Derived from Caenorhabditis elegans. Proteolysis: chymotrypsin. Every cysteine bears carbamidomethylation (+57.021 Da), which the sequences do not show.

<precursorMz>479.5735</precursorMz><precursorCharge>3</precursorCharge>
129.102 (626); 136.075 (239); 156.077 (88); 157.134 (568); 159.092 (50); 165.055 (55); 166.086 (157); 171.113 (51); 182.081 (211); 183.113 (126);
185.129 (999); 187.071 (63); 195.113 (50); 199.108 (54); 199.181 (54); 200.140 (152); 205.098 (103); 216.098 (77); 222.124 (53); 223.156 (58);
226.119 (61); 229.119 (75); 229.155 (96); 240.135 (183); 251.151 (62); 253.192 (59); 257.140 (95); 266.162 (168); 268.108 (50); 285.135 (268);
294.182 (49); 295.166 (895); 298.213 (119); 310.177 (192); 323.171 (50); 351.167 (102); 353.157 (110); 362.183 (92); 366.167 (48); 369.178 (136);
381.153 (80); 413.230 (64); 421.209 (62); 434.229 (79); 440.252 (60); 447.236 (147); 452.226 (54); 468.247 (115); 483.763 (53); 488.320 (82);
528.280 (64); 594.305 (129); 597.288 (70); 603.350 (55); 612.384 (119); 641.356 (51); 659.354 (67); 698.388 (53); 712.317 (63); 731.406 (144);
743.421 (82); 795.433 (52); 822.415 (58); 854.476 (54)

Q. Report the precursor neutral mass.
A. In daltons, 1435.699, from (m/z − 1.00728) × 3.

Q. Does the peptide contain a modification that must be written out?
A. No.

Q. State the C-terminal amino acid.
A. Tyrosine [Y].

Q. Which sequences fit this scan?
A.
- EKEVEDIFHKY - high

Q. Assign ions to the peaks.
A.
ion	m/z
imm(Y)	136.08
y1	182.08
b2-18	240.14
y2	310.18
b3-18	369.18
y3	447.24
b4-18	468.25
y4	594.31
b5-18	597.29
b6-18	712.32
y6	822.42

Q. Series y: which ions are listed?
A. y1, y2, y3, y4 and y6.

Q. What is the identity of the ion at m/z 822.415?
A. What appears at m/z 822.415 is y6, namely the last 6 residues (DIFHKY), charge 1+.